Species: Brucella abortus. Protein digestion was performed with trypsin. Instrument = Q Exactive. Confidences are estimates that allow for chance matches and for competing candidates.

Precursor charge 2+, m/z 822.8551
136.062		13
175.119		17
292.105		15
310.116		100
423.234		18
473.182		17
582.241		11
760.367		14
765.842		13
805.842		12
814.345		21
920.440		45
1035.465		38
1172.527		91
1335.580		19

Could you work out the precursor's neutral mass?
The expression (m/z − 1.00728) × 2 evaluates to 1643.696 Da.

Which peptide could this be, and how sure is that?
- DGHYHDC[+57.0215]THVTFR, 0.99

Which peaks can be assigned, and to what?
- y1, 175.12
- y3, 423.23
- y7, 920.44
- y8, 1035.47
- y9, 1172.53
- y10, 1335.58
- b3, 310.12
- b4, 473.18
- b3-H2O, 292.11
- prec-NH3²⁺, 814.35